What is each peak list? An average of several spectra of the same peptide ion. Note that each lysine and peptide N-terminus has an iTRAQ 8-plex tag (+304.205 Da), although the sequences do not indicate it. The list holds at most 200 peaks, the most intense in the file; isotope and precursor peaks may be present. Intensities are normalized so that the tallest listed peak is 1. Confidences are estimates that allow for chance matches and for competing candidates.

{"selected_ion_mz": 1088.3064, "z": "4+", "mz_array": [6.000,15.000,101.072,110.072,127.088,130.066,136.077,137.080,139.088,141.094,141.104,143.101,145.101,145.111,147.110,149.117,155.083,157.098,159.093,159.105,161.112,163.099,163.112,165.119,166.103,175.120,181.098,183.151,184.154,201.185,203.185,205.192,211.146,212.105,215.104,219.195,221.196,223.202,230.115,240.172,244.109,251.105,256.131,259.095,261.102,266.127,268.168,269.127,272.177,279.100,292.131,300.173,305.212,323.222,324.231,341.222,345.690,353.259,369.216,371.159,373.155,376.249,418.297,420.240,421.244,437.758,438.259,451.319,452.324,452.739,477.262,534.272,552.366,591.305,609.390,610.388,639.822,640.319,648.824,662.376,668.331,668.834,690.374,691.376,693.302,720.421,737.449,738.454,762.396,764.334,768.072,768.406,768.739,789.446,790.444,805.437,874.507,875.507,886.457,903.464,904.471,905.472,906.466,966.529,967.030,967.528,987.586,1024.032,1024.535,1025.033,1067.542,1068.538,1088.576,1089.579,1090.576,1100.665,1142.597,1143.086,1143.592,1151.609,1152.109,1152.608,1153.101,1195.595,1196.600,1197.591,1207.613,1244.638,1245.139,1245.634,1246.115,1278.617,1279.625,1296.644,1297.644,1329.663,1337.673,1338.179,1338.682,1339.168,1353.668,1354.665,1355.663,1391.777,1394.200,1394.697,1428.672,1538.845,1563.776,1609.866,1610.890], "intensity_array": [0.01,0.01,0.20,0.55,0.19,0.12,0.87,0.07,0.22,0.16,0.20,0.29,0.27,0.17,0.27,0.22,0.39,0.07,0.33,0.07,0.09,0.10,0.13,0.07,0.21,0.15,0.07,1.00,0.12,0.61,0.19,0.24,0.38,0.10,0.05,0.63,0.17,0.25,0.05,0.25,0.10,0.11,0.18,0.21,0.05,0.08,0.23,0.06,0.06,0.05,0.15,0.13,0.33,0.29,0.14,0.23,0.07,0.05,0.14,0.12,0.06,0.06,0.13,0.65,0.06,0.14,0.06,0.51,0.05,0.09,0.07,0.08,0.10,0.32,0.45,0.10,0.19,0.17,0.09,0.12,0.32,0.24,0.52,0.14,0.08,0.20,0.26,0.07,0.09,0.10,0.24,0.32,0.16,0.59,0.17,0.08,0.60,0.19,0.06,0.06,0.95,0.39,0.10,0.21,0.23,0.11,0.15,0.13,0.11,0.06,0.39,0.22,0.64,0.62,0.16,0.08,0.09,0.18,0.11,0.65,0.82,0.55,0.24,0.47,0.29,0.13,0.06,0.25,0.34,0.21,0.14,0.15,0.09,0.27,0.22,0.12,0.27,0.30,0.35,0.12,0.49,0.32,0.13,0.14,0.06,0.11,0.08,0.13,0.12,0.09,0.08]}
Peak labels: Q immonium = 101.072; H immonium = 110.072; int GP-CO = 127.088; Y immonium = 136.077; Y immonium 13C = 137.080; int GP = 155.083; W immonium = 159.093; int PI-CO = 183.151; int PI-CO 13C = 184.154; int PI = 211.146; int QT-H2O = 212.105; int VD = 215.104; int QT = 230.115; int WG = 244.109; int DY-CO = 251.105; int TGP = 256.131; int QH = 266.127; y2-NH3 2+ = 268.168; int IW-CO = 272.177; int DY = 279.100; int YQ = 292.131; int IW = 300.173; whole tag = 305.212; int PII = 324.231; int TGPI = 369.216; int PGTN[Deamidated] = 371.159; int WGE = 373.155; b1 = 420.240; b1 13C = 421.244; y5 2+ = 437.758; y5 2+ 13C = 438.259; y1 = 451.319; y1 13C = 452.324; b2 = 477.262; y2 = 552.366; b3 = 591.305; y3 = 609.390; y3 13C = 610.388; a4 = 662.376; b4 = 690.374; b4 13C = 691.376; y4-NH3 = 720.421; y4 = 737.449; y4 13C = 738.454; y18 3+ = 768.072; y18 3+ 13C = 768.406; y18 3+ 13C2 = 768.739; b5 = 789.446; b5 13C = 790.444; y5 = 874.507; y5 13C = 875.507; b6-H2O = 886.457; b6 = 904.471; b6 13C = 905.472; b6 13C2 = 906.466; y14 2+ = 966.529; y14 2+ 13C = 967.030; y14 2+ 13C2 = 967.528; y6 = 987.586; y15 2+ = 1024.032; y15 2+ 13C = 1024.535; y15 2+ 13C2 = 1025.033; b7 = 1067.542; b7 13C = 1068.538; y7 = 1100.665; y18-H2O 2+ = 1142.597; y18-NH3 2+ = 1143.086; y18-NH3 2+ 13C = 1143.592; y18 2+ = 1151.609; y18 2+ 13C = 1152.109; y18 2+ 13C2 = 1152.608; y18 2+ 13C3 = 1153.101; b8 = 1195.595; b8 13C = 1196.600; b8 13C2 = 1197.591; y19-NH3 2+ = 1207.613; y20 2+ = 1244.638; y20 2+ 13C = 1245.139; y20 2+ 13C2 = 1245.634; y20 2+ 13C3 = 1246.115; b9-H2O = 1278.617; b9-H2O 13C = 1279.625; b9 = 1296.644; b9 13C = 1297.644; y21 2+ = 1337.673; y21 2+ 13C = 1338.179; y21 2+ 13C2 = 1338.682; y21 2+ 13C3 = 1339.168; b10 = 1353.668; b10 13C = 1354.665; b10 13C2 = 1355.663; y9 = 1391.777; y22 2+ = 1394.200; y22 2+ 13C = 1394.697; y10 = 1538.845; b12 = 1563.776
Hits:
1. N[Deamidated]GNVVDYQTGPIIWGEPGTN[Deamidated]GQHAFYQLIHQGTK 0.99
PTMs: deamidation on N1 and deamidation on N20 | Molecular formula: C182[13C]14H293N51[15N]2O59 | Explained intensity: 70% | Protein: Glucose-6-phosphate isomerase (pgi, P0A6T1) | Residues the ladder does not order: P11-I12, G15-E16, P17-T19, G21-A24, Y26-Q27

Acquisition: The material is from Escherichia coli. Fragmentation used: HCD.